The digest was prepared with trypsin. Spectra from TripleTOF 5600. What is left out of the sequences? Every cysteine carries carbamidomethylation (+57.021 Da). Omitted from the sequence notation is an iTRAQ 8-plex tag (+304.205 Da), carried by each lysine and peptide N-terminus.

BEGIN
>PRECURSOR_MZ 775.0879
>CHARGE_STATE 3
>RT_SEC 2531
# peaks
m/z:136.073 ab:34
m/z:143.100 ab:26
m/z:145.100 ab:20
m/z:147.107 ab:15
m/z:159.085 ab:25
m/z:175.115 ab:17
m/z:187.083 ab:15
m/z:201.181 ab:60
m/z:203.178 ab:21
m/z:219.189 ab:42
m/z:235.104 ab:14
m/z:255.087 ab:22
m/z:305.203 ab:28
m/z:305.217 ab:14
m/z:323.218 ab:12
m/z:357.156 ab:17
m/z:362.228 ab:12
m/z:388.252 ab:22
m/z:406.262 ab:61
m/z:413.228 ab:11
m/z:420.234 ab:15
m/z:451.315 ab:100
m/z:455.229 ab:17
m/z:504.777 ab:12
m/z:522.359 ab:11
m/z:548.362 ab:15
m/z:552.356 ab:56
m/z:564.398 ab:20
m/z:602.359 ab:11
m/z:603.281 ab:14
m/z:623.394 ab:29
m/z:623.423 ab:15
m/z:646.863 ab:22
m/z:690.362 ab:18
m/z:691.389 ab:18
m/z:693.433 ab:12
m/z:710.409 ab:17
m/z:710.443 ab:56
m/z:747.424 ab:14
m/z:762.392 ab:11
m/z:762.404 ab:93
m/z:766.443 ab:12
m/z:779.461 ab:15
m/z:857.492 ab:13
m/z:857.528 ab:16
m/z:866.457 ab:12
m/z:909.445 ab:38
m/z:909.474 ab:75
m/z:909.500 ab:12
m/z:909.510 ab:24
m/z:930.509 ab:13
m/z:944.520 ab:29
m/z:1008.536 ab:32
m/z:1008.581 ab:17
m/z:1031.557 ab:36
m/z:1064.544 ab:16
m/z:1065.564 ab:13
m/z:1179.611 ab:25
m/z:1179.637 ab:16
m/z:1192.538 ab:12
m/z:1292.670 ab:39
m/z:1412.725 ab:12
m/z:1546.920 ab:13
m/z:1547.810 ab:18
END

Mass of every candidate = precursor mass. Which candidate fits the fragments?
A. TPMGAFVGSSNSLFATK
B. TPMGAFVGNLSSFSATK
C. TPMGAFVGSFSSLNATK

Answer B: TPMGAFVGNLSSFSATK.

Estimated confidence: 99%
Ions assigned:
357.16,internal PMGA
406.26,b1
451.32,y1
552.36,y2
623.39,y3
710.44,y4
762.40,b5
857.49,y5
909.47,b6
944.52,y6
1008.54,b7
1031.56,y7
1065.56,b8
1179.61,b9
1292.67,b10